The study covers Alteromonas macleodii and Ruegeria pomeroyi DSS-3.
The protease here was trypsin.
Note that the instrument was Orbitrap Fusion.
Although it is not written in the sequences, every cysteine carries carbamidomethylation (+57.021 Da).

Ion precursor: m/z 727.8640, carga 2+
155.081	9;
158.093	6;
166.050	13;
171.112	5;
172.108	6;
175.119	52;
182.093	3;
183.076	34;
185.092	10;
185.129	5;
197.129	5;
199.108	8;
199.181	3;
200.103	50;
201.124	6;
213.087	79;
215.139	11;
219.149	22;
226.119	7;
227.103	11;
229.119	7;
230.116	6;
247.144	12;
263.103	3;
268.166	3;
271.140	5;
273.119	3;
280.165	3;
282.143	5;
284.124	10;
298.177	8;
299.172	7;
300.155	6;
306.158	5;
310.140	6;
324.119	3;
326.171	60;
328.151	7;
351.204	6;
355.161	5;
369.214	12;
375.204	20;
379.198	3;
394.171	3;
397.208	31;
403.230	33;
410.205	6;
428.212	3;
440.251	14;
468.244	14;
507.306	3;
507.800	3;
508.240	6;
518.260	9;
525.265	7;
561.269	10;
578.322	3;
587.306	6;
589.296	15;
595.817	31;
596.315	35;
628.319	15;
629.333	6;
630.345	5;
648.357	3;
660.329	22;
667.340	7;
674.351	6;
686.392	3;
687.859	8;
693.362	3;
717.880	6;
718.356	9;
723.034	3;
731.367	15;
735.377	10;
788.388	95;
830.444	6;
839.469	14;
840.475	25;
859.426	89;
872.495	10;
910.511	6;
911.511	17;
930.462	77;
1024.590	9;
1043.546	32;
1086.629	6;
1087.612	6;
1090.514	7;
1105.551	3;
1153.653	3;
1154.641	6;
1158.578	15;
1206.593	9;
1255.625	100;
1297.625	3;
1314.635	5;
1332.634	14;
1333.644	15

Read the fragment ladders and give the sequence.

The neutral mass calculated from the precursor m/z 727.8640 and charge 2+ is 1453.713 Da.

Reading from the C-terminal end, the y series starts at water plus a proton (19.018):
y1 175.119: +156.101 = R
y3 403.230: +228.111 = a gap, perhaps D + L/I, or E + V, or M + P
y4 518.260: +115.030 = D
y5 589.296: +71.036 = A
y6 660.329: +71.033 = A
y7 731.367: +71.038 = A
y8 788.388: +57.021 = G
y9 859.426: +71.038 = A
y10 930.462: +71.036 = A
y11 1043.546: +113.084 = L/I
y12 1158.578: +115.032 = D
y13 1255.625: +97.047 = P
From the last y ion up to MH+: 199.10 = a gap, perhaps A + Q

From a start of one proton (1.007), the b ions read from the N-terminal end:
b2 200.103: +199.096 = a gap, perhaps A + Q
b 525.265: +325.162 = residues left unassigned
b 667.340: +142.075 = maybe A + A

Putting the steps together: <gap 199.096>PDLAAGAAAD<gap 228.111>R. This is not a full sequence. I and L are not distinguished.

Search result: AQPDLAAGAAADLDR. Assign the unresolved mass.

The gap of 199.096 is AQ, calculated 199.096.
The gap of 228.111 is LD, calculated 228.111.
Its calculated mass is 1453.716 Da, and the precursor gives 1453.713.

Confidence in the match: almost certain
Fragment ions: 158.09 (y1-NH3), 172.11 (a2), 175.12 (y1), 182.09 (b2-H2O), 183.08 (b2-NH3), 185.09 (int PD-CO), 185.13 (int LA), 200.10 (b2), 201.12 (int DL-CO), 213.09 (int PD), 226.12 (int QP), 229.12 (int DL), 271.14 (int AAGA), 273.12 (y2-NH3), 300.16 (int DLA), 326.17 (int PDL), 394.17 (b4-H2O), 397.21 (int PDLA), 403.23 (y3), 468.24 (int PDLAA), 508.24 (b5-NH3), 518.26 (y4), 525.27 (b5), 589.30 (y5), 628.32 (y13^2), 660.33 (y6), 667.34 (b7), 731.37 (y7), 788.39 (y8), 859.43 (y9), 930.46 (y10), 1043.55 (y11), 1158.58 (y12), 1255.63 (y13)
Looks chimeric with: VFTSSTGVIGEPMK, charge 2, m/z 726.87; its peaks: 247.14 (b2), 375.20 (y3), 561.27 (y5), 674.35 (y6), 830.44 (y8), 1105.55 (y11)